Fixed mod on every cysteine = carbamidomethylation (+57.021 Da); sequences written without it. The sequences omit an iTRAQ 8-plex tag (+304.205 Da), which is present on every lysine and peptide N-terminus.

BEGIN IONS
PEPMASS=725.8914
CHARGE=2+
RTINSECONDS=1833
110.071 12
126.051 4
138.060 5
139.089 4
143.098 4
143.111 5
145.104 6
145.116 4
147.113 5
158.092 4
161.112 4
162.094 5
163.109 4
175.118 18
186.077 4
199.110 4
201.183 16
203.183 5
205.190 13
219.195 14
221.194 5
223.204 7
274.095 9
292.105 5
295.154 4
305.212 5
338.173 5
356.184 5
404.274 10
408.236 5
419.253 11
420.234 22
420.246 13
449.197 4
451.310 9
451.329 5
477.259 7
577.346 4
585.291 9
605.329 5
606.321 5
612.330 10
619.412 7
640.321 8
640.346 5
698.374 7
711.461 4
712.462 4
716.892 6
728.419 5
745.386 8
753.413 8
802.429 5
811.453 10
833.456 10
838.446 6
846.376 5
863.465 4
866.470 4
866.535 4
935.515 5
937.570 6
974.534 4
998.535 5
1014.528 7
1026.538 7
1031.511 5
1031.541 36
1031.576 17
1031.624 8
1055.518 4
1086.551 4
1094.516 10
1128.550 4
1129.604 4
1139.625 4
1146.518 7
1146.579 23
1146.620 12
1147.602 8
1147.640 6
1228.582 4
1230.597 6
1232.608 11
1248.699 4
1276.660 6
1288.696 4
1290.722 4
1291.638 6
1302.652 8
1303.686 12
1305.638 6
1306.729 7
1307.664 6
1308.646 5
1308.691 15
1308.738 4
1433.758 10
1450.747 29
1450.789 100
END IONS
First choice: DGYILCLHR, 99%
Formula: C57[13C]7H103N18[15N]O17S | Explained intensity: 19% | Cleavages seen: 6 of 8 | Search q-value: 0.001 | Protein match: Lipase A, lysosomal acid type (LIPA, A0ABI7WC50) | Residues: 183-191 | Measured neutral mass: 1449.768 Da | Stretches of unproven order: C6-H8
Peak annotations:
- 110.071: immonium H
- 158.092: y1-NH3
- 175.118: y1
- 305.212: tag ion
- 408.236: y3-NH3
- 420.234: b1
- 477.259: b2
- 585.291: y4
- 612.330: a3
- 640.321: b3
- 698.374: y5
- 811.453: y6
- 1031.541: y8
- 1276.660: b8

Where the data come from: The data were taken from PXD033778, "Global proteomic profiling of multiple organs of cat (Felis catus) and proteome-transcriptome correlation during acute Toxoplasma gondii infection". The sample comes from Felis catus. Experimental condition: time: 7 days post-infection. The peptides come from proteins digested with trypsin. The peptides were measured on TripleTOF 5600.